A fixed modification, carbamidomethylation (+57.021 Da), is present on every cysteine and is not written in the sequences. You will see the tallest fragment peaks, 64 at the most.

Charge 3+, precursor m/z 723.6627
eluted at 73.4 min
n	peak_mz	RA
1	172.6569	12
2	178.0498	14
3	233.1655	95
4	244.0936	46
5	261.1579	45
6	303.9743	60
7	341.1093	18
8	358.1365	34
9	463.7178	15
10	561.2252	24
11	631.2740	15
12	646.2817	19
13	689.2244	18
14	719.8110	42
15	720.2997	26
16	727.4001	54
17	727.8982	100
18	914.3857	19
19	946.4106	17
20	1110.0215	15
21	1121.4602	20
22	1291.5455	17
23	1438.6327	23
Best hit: FIQDNIFGICAHM(ox)TEDNK
Confidence: tentative
Precursor neutral mass: 2167.966 Da
Ion assignments:
233.17  a2
261.16  b2
358.14  int(QDN)
561.23  y9++
646.28  y11++
719.81  y12++
946.41  b16-NH3++
1121.46  y9
1291.55  y11
1438.63  y12

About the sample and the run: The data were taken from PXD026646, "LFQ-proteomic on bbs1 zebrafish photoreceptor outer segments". The material is from Danio rerio. Conditions of this sample: material: photoreceptor outer segments (retina); genotype: bbs1 knockout; time: adult, 5 months; extract: sucrose gradient enriched outer segments. Digest: trypsin. Acquisition: HCD on Q Exactive HF.